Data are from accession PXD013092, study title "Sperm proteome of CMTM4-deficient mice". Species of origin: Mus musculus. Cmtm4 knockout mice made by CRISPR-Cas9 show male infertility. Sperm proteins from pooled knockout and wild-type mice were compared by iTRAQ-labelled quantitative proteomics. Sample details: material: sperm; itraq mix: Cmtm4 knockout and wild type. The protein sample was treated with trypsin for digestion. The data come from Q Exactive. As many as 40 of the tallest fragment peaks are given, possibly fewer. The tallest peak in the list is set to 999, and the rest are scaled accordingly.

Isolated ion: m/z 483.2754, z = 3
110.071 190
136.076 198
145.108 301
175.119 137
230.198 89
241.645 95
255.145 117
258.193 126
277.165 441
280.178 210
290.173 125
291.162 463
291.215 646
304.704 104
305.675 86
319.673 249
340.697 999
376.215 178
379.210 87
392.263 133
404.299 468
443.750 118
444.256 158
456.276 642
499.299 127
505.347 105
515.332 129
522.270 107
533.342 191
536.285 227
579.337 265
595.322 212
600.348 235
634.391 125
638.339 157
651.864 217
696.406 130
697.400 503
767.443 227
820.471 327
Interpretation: [iTRAQ4plex]-LEGHGLPTNLPR (99%)
PTMs: an iTRAQ 4-plex tag on the N-terminus
Monoisotopic mass: 1446.8065 Da
Explained intensity: 31%
Cleavages seen: 8 of 11
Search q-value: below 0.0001
Organism: Mus musculus
Observed mass: 1446.804 Da
Assigned peaks:
- immonium H, 110.071
- cleaved tag, 145.108
- y1, 175.119
- a1, 230.198
- y2-NH3, 255.145
- b1, 258.193
- b4++, 291.162
- b5++, 319.673
- b6++, 376.215
- b3, 444.256
- y4, 499.299
- y5, 600.348
- b5, 638.339
- y6, 697.400